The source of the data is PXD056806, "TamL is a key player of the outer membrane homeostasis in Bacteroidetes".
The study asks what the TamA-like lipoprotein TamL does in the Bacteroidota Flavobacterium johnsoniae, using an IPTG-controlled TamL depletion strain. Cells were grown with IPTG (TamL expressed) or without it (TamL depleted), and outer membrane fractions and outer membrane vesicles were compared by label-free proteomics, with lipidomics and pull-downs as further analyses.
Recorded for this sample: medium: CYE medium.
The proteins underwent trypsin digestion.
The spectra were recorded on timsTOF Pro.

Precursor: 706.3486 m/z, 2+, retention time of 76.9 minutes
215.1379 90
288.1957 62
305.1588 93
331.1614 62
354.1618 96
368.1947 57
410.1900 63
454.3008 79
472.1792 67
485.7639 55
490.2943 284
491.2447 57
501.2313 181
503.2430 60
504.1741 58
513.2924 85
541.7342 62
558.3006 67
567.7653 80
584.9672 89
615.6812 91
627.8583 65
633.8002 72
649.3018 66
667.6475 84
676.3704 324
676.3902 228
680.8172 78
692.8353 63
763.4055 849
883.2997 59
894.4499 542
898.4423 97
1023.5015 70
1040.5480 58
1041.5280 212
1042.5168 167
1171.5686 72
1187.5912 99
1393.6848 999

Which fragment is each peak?
215.1379 is int TL | 354.1618 is b3-NH3 | 490.2943 is y4 | 501.2313 is b4-NH3 | 649.3018 is b5 | 676.3704 is y5 | 763.4055 is y6 | 894.4499 is y7 | 1023.5015 is y8-H2O | 1041.5280 is y8

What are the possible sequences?
QIEFMSWTTLR (0.90)

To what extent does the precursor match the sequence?
Error -9.9 ppm vs. calculated m/z 706.3556.

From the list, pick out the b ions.
b5.

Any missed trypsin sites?
No missed cleavages.